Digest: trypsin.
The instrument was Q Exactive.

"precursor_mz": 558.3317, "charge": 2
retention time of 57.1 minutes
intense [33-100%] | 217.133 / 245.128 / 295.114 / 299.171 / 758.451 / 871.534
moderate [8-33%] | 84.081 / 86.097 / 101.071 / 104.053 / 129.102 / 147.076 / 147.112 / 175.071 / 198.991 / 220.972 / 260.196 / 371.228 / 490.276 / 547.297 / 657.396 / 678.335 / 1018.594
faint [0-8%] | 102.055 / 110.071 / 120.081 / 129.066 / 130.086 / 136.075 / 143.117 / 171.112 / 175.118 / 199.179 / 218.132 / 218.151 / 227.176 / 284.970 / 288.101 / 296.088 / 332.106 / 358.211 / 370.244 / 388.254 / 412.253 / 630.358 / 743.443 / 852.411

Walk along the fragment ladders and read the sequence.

The precursor is at m/z 558.3317, its charge is 2+, and its neutral mass is 1114.649 Da.

Beginning at water plus a proton (19.018), read the y ions from the C-terminus:
y1 147.112: +128.094 = K
y2 218.151: +71.039 = A
y? 657.396: +439.245 = a gap that this step does not resolve
y? 758.451: +101.055 = T
y? 871.534: +113.083 = L/I
y? 1018.594: +147.060 = F
The last y ion falls 97.06 short of MH+, which corresponds to P

b ladder from the N-terminus, baseline proton = 1.007:
b2 245.128: +244.121 = a gap, perhaps F + P, or L/I + M
b3 358.211: +113.083 = L/I

The steps fix PFLT{439.245}AK, where a mass stands for residues that they leave open. Each L may be isoleucine.

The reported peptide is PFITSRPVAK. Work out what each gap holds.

- SRPV: calculated 439.254, observed 439.245
Peptide mass: 1114.650 Da (calculated).

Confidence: secure
Annotated peaks: 871.534: y(8), 217.133: a(2), 245.128: b(2), 758.451: y(7), 1018.594: y(9), 86.097: L/I immonium, 147.112: y(1), 129.102: y(1)-H2O, 84.081: K-NH3 immonium, 657.396: y(6), 171.112: int(VA), 143.117: int(VA-CO), 120.081: F immonium, 218.151: y(2), 358.211: b(3), 130.086: y(1)-NH3